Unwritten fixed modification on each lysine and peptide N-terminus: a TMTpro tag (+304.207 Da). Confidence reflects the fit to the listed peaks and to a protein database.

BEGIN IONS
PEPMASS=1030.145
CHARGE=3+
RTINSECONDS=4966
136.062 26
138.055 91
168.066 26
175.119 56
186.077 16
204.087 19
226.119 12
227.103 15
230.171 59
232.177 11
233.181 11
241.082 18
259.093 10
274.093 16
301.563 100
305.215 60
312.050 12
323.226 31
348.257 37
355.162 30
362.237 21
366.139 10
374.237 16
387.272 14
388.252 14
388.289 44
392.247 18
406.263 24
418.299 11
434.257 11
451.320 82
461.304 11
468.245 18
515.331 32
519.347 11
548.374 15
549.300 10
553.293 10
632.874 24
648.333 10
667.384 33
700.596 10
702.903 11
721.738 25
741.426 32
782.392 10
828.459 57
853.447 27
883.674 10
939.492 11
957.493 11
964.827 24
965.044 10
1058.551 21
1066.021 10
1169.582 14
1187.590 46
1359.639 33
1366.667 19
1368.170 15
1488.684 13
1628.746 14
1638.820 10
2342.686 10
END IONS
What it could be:
#1 TLKES[Phospho]DS[Phospho]AEGDETESPEQLVR, very strong
Mods: phosphorylation on S5 and phosphorylation on S7 | Chemical formula: C110[13C]14H206N28[15N]4O54P2 | Calculated monoisotopic mass: 3087.4183 Da | Explained intensity: 34% | Bond coverage: 12 of 20 | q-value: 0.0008 | Precursor neutral mass: 3087.413 Da | Residues whose order the peaks leave open: K3-A8, G10-D11, P16-E17, L19-V20
Peak identities:
175.12: y1+
305.22: whole tag
355.16: int(PEQ)
387.27: y3+
406.26: b1+
468.25: int(PEQL)
515.33: y4+
519.35: b2+
632.87: b6-H3PO4++
741.43: y6+
828.46: y7+
939.49: y8-H2O+
957.49: y8+
1058.55: y9+
1169.58: y10-H2O+
1187.59: y10+
1359.64: y12+
1488.68: y13+
1628.75: y15-H3PO4+

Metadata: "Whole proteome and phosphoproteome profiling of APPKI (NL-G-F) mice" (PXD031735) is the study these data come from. Organism: Mus musculus. Recorded for this sample: material: brain. Enzyme used for proteolysis: trypsin. Measured on Q Exactive HF (HCD).